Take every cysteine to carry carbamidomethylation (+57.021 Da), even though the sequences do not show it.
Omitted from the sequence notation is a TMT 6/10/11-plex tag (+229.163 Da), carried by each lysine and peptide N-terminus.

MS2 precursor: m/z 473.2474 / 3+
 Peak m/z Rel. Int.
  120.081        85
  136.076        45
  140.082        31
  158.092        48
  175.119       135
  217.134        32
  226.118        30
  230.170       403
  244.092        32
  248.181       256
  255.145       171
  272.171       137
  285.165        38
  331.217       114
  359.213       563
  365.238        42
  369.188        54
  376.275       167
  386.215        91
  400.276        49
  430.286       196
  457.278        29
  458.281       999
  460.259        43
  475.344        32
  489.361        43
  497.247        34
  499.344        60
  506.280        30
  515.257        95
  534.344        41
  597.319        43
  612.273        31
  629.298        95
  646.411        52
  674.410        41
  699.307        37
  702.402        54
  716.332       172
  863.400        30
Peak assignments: 175.12: y1, 272.17: y2, 386.22: y3, 515.26: y4, 629.30: y5, 716.33: y6, 863.40: y7, 359.21: b1, 458.28: b2, 702.40: b4, 158.09: y1-NH3, 255.15: y2-NH3, 369.19: y3-NH3, 497.25: y4-H2O, 612.27: y5-NH3, 699.31: y6-NH3, 331.22: a1, 430.29: a2, 674.41: a4, 244.09: int. NE, 120.08: immonium F, 230.17: intact tag
Hits:
* EVPFSNENPR | 99%
Calculated monoisotopic mass: 1416.7200 Da
Bonds covered: 9 of 9
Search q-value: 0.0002
From protein: Phosphatidylinositol 3,4,5-trisphosphate 5-phosphatase 1 (INPP5D, Q92835)
Location: 142-151

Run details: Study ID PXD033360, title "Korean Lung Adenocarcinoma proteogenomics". The origin of the sample is Homo sapiens. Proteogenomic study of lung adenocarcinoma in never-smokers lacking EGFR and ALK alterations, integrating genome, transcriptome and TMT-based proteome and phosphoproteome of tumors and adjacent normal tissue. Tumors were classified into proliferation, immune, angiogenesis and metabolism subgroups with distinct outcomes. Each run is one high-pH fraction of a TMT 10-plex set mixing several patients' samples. Experimental condition: material: lung tissue; clinical group: never-smoker lung adenocarcinoma without EGFR or ALK alteration; extract: tryptic peptides, high-pH reversed-phase fraction, global proteome; fraction: 1. Digest: trypsin. Spectra from Q Exactive, fragmentation method HCD.